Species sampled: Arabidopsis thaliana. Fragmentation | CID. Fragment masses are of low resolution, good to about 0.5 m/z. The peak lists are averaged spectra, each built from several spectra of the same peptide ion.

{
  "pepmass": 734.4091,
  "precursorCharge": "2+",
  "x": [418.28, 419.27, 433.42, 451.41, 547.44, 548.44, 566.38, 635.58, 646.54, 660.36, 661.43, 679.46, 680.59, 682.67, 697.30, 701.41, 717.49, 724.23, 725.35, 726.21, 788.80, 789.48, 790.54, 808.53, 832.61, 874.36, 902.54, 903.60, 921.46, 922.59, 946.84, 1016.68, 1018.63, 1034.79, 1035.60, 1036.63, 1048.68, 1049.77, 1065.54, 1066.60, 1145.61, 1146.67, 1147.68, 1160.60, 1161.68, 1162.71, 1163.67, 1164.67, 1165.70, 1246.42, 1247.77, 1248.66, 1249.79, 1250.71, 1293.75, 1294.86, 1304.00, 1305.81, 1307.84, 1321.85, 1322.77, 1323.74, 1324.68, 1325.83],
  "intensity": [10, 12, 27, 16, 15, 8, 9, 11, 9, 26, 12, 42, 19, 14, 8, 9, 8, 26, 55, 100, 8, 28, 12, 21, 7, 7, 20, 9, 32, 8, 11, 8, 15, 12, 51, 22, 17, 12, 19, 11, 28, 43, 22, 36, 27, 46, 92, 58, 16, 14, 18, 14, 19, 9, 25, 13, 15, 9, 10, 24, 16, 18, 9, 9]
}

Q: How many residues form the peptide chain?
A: 9 residues long.

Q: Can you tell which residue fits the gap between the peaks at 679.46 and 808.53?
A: gap=129.07; residue=glutamate (E); residue mass=129.04

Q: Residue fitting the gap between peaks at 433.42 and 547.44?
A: Difference 114.02, in line with asparagine (N) (residue mass 114.04).

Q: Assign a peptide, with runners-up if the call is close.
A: (+304.21)-QNLELYVER (99%)

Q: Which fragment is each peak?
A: {"566.38": "y4", "679.46": "y5", "808.53": "y6", "921.46": "y7", "1035.60": "y8", "433.42": "b1", "547.44": "b2", "660.36": "b3", "789.48": "b4", "902.54": "b5", "1065.54": "b6", "1293.75": "b8", "1048.68": "b6-NH3", "1146.67": "b7-H2O", "725.35": "prec-H2O++", "661.43": "b3 13C", "680.59": "y5 13C", "790.54": "b4 13C", "903.60": "b5 13C", "922.59": "y7 13C", "1036.63": "y8 13C", "1049.77": "b6-NH3 13C", "1066.60": "b6 13C", "1294.86": "b8 13C"}

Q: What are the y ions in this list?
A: y4, y5, y6, y7 and y8.

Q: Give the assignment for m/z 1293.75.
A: The ion b8 accounts for m/z 1293.75: the first 8 residues (QNLELYVE), charge 1+.

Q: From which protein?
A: 26S proteasome non-ATPase regulatory subunit 2 homolog A (RPN1A, Q9SIV2), residues 48 to 56; the same sequence is also encoded elsewhere (other genes: 1).